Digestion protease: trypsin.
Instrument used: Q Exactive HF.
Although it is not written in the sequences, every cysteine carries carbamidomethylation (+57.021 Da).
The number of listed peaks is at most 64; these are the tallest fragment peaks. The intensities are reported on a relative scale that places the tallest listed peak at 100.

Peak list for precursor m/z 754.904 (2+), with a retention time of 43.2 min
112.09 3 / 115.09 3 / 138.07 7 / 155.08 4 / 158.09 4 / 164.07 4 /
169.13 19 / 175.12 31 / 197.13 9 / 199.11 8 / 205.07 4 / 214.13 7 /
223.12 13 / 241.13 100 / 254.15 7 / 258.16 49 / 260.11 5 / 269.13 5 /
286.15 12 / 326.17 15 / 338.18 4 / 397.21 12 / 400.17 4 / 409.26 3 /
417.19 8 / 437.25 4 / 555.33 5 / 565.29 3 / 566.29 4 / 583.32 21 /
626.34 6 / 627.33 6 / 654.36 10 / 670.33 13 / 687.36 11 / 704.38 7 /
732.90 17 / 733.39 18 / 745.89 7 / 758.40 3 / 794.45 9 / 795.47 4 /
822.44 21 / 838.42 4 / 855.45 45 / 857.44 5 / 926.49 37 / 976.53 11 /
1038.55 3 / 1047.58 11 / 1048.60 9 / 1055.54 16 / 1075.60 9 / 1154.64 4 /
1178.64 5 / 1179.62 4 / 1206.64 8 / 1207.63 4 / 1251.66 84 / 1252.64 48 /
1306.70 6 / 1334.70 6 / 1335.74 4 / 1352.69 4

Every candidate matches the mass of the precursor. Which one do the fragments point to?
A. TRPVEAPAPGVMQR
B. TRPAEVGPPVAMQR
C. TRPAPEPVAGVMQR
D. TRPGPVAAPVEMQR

TRPVEAPAPGVMQR, option A.

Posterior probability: 0.99
Ion assignments: [(112.09, "R-NH3 immonium"), (155.08, "internal PG"), (158.09, "y1-NH3"), (169.13, "internal PV-CO"), (175.12, "y1"), (197.13, "internal PV"), (241.13, "b2-NH3"), (254.15, "internal PGV"), (258.16, "b2"), (260.11, "internal MQ"), (286.15, "y2-NH3"), (326.17, "internal PVE"), (338.18, "b3-NH3"), (397.21, "internal PVEA"), (417.19, "y3-NH3"), (437.25, "b4-NH3"), (555.33, "a5"), (566.29, "b5-NH3"), (583.32, "b5"), (626.34, "y12++"), (654.36, "b6"), (670.33, "y6-NH3"), (687.36, "y6"), (704.38, "y13++"), (733.39, "b7-H2O"), (745.89, "precursor-H2O++"), (758.40, "y7"), (794.45, "a8"), (822.44, "b8"), (838.42, "y8-NH3"), (855.45, "y8"), (926.49, "y9"), (976.53, "b10"), (1055.54, "y10"), (1075.60, "b11"), (1178.64, "a12"), (1206.64, "b12"), (1251.66, "y12"), (1306.70, "a13"), (1334.70, "b13")]